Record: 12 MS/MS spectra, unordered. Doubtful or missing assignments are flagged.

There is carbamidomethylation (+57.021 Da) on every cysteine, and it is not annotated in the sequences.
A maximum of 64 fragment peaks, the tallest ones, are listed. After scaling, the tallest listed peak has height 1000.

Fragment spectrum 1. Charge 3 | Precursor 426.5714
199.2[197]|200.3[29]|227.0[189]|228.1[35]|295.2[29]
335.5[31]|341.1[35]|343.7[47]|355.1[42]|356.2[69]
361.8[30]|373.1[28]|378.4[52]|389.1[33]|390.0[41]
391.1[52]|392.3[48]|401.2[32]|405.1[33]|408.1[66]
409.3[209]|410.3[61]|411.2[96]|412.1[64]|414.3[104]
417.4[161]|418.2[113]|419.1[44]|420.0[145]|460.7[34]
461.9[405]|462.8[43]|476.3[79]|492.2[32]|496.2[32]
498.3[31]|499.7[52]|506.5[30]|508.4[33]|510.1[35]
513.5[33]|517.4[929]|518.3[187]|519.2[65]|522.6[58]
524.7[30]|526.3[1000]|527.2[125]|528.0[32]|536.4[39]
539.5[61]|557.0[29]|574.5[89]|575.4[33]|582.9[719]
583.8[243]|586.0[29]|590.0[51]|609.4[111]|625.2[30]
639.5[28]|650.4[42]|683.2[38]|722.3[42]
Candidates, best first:
* ILEPWLHNQK [more likely than not, 65%]
Measured neutral mass: 1276.692 Da
Ions assigned: y4 = 526.3 | y7²⁺ = 461.9 | y9²⁺ = 582.9 | b2 = 227.0 | b3 = 356.2 | y8-H2O²⁺ = 517.4 | a2 = 199.2 | y4 iso1 = 527.2

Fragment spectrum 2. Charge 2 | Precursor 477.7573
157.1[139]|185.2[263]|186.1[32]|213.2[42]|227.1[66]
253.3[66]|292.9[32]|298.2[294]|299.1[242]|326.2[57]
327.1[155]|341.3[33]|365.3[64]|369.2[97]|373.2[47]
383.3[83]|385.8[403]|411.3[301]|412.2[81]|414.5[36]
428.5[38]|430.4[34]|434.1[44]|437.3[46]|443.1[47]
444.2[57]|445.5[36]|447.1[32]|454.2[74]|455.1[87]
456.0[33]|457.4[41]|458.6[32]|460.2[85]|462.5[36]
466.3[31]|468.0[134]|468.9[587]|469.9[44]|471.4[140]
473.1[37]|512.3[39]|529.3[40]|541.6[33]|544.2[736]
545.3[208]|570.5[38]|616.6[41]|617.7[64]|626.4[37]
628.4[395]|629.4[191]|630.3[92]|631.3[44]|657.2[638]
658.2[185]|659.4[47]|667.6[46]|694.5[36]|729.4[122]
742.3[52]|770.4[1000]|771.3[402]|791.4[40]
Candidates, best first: unassigned
Measured neutral mass: 953.500 Da

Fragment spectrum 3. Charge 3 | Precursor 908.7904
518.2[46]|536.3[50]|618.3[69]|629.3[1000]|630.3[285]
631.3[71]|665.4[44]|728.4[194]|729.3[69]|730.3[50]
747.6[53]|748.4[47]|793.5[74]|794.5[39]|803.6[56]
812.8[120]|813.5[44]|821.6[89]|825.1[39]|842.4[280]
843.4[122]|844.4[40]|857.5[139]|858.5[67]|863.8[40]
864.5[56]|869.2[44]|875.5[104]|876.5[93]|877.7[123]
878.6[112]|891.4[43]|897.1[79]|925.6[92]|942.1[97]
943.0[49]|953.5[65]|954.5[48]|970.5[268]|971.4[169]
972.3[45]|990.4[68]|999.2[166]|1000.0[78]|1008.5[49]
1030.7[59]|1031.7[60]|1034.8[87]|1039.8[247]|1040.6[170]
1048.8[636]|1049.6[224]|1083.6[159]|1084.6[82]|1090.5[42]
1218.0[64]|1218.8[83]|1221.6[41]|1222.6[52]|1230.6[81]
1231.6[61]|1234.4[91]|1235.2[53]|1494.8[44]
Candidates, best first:
* ACGTLQDLEMDQRVHTHITKVGSK [more likely than not, 80%]
Measured neutral mass: 2723.349 Da
Ions assigned: y9 = 970.5 | y14²⁺ = 803.6 | y21²⁺ = 1218.8 | b11 = 1234.4 | b15²⁺ = 877.7 | b7-H2O = 728.4 | b8-NH3 = 842.4 | b8-NH3 iso1 = 843.4

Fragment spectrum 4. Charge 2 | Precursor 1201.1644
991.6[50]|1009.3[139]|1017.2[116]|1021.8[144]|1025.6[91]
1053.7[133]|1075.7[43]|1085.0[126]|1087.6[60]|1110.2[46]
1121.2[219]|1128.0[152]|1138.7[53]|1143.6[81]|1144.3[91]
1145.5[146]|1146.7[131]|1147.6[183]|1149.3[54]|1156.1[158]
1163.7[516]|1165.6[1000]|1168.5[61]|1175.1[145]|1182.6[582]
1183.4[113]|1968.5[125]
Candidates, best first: unassigned
Measured neutral mass: 2400.314 Da

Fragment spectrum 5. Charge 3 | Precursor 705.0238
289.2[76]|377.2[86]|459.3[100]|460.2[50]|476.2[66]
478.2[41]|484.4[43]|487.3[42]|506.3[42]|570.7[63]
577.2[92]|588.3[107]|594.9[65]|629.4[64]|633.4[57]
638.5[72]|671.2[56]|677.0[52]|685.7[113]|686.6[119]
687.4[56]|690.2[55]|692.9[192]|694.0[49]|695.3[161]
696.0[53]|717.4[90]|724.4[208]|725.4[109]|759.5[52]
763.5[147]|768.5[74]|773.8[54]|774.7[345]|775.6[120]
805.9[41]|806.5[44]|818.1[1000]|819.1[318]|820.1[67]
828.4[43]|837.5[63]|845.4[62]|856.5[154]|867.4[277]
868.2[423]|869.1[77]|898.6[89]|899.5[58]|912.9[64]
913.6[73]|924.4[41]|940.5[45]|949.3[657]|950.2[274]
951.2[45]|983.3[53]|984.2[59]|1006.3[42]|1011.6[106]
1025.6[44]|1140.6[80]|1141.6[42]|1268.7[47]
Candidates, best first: unidentified
Measured neutral mass: 2112.050 Da

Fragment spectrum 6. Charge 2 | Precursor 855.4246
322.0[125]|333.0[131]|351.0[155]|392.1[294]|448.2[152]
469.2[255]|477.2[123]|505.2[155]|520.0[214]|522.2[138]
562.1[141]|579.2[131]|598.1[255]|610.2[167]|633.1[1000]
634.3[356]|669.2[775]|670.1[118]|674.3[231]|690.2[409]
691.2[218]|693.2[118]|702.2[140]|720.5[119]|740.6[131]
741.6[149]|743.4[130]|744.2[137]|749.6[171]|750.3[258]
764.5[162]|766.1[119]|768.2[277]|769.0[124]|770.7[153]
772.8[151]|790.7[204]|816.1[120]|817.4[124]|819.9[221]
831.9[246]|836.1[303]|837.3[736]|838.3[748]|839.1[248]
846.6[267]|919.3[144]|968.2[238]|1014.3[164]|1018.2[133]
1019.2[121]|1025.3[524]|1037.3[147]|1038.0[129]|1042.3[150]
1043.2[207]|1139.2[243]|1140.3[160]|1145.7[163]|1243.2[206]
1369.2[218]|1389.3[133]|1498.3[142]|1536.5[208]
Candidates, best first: unidentified
Measured neutral mass: 1708.835 Da

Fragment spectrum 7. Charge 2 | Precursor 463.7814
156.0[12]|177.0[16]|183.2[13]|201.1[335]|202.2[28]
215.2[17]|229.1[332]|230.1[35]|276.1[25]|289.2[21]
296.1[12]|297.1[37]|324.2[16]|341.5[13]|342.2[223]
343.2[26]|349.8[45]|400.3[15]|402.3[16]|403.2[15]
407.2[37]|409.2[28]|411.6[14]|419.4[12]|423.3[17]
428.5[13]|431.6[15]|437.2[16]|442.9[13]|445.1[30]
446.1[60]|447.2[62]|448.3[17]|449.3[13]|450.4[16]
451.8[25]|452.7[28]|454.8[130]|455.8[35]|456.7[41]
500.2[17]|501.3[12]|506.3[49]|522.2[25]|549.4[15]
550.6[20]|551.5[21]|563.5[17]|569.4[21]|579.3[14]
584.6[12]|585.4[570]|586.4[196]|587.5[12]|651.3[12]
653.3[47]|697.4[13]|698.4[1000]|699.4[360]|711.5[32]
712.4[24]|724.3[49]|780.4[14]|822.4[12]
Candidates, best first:
* DILPVLEK [about even, 45%]
Measured neutral mass: 925.548 Da
Ions assigned: y2 = 276.1 | y5 = 585.4 | y6 = 698.4 | y6²⁺ = 349.8 | b2 = 229.1 | b3 = 342.2 | a2 = 201.1 | precursor-H2O²⁺ = 454.8 | y5 iso1 = 586.4 | y6 iso1 = 699.4

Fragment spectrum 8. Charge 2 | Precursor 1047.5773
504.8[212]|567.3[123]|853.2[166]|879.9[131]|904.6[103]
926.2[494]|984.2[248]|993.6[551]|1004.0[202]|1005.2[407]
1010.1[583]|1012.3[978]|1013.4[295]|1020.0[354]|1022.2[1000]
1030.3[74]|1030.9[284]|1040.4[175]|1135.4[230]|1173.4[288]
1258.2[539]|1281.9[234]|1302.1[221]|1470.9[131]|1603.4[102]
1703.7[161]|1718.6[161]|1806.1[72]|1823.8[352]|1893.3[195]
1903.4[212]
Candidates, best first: unidentified
Measured neutral mass: 2093.140 Da

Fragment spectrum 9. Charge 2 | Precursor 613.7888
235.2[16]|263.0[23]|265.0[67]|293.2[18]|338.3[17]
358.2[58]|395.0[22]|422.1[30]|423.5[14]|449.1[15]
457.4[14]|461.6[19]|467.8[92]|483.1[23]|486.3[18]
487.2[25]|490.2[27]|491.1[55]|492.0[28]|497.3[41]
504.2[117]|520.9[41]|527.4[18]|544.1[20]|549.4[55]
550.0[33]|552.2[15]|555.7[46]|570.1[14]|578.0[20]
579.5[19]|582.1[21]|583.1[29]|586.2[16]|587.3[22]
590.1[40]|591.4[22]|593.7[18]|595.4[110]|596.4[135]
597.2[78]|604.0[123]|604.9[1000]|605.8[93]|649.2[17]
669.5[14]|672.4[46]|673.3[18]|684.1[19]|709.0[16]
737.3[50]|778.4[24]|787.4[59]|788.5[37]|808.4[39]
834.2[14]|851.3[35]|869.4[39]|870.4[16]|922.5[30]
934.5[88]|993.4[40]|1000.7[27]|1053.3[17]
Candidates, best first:
* EYFDGKEPNK [highly likely, 85%]
Measured neutral mass: 1225.563 Da
Ions assigned: y3 = 358.2 | y4 = 487.2 | y6 = 672.4 | y7 = 787.4 | y8 = 934.5 | y8²⁺ = 467.8 | y9²⁺ = 549.4 | b7 = 869.4 | b7-H2O = 851.3 | precursor-H2O²⁺ = 604.9 | y6 iso1 = 673.3 | y7 iso1 = 788.5 | b7 iso1 = 870.4

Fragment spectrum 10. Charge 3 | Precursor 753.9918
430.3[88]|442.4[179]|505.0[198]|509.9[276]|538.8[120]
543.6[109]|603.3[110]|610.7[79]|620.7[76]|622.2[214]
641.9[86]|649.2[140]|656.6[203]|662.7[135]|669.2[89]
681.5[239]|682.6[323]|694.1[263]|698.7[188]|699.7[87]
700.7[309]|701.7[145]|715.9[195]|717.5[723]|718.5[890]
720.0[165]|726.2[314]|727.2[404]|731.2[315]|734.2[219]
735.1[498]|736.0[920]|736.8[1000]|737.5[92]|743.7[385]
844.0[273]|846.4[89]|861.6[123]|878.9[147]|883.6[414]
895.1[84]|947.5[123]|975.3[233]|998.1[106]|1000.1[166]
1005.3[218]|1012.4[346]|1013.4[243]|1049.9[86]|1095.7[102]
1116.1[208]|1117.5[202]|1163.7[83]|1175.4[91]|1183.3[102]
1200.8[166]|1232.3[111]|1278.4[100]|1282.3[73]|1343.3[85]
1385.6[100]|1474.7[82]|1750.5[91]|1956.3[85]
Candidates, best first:
* HVNTSTNEDADEAEENNDKK [less likely, 30%]
Measured neutral mass: 2258.954 Da
Ions assigned: y8 = 947.5 | y9²⁺ = 538.8 | y15²⁺ = 861.6 | y18²⁺ = 1012.4 | b8 = 883.6 | b8²⁺ = 442.4 | b16²⁺ = 878.9 | b6-H2O = 622.2

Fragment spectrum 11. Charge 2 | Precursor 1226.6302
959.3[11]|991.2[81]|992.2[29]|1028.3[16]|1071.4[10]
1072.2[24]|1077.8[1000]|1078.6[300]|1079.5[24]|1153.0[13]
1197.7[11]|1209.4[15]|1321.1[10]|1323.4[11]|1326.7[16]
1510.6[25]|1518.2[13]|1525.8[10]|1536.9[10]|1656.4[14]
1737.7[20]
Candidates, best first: unassigned
Measured neutral mass: 2451.246 Da

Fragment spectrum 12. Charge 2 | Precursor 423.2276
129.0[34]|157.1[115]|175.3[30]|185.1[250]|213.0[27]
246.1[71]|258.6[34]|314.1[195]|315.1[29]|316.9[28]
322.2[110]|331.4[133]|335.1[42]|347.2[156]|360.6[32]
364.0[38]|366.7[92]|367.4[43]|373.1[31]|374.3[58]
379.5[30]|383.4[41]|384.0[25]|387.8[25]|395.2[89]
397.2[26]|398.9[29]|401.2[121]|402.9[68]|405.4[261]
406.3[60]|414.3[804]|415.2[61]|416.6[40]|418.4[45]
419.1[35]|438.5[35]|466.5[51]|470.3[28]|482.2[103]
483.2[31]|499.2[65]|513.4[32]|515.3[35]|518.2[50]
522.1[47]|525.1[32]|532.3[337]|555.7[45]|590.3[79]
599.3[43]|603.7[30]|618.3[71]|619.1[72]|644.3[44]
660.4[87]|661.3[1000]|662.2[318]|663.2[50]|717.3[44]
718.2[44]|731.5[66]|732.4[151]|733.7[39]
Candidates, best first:
* LAENATAR [highly likely, 95%]
Measured neutral mass: 844.441 Da
Ions assigned: y2 = 246.1 | y3 = 347.2 | y5 = 532.3 | y6 = 661.3 | y6²⁺ = 331.4 | y7 = 732.4 | y7²⁺ = 366.7 | b2 = 185.1 | b3 = 314.1 | b5 = 499.2 | y4-NH3 = 401.2 | y6-NH3 = 644.3 | y6-H2O²⁺ = 322.2 | b5-NH3 = 482.2 | a2 = 157.1 | precursor-H2O²⁺ = 414.3 | b5-NH3 iso1 = 483.2 | y6 iso1 = 662.2

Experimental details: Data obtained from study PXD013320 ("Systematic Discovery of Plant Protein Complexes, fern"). This one is from Ceratopteris richardii. The digestion used trypsin. Recorded on Orbitrap Fusion. Fragment masses are of low resolution, good to about 0.5 m/z.